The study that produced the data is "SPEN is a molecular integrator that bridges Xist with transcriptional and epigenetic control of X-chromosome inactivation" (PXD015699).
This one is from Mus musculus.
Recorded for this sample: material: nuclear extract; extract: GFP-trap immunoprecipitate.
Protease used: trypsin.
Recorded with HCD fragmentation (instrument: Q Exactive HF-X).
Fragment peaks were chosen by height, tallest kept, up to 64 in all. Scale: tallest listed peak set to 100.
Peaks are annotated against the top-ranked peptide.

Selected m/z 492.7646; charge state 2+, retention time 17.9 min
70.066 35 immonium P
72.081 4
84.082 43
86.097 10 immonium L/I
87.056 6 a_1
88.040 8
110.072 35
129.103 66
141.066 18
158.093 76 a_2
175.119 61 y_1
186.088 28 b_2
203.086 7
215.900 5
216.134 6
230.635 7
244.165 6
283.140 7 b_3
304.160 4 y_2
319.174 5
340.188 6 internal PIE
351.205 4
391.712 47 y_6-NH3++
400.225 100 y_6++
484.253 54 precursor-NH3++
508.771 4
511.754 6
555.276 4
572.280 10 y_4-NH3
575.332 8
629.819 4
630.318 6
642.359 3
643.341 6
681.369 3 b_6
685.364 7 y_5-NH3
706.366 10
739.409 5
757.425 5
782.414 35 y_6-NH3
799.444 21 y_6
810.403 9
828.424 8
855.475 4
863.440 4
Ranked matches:
- NAPIERER (fairly high, 95%)
Modified residues: none
Bond coverage: 4 of 7
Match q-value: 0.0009
Protein: YLP motif-containing protein 1 (Ylpm1, D3YWX2)
Position in protein: 1205-1212
Neutral mass: 983.515 Da
Stretches of unproven order: N1-A2, I4-R6